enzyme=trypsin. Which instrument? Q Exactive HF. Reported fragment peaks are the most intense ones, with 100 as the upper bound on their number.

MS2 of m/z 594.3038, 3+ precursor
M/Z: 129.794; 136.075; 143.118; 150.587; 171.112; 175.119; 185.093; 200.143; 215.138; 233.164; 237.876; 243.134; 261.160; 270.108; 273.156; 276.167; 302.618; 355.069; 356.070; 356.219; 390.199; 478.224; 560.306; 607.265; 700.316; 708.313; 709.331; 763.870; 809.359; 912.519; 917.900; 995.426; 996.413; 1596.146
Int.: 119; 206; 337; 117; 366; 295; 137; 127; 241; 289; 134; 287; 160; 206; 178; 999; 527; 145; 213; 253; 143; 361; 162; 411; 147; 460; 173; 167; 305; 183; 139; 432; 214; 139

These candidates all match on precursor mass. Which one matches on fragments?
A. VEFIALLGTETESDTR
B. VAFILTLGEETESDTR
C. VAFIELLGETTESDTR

VAFIELLGETTESDTR, listed as C. Matched b and y ions: 7 for A, 6 for B and 9 for C.

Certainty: firm, 99%
Assigned peaks: 143.118 = a2+, 171.112 = b2+, 175.119 = y1+, 215.138 = int(IE-CO), 233.164 = int(FI-CO), 243.134 = int(IE), 261.160 = int(FI), 276.167 = y2+, 356.219 = int(IEL), 390.199 = int(FIE), 478.224 = y4+, 560.306 = b5+, 607.265 = y5+, 708.313 = y6+, 809.359 = y7+, 995.426 = y9+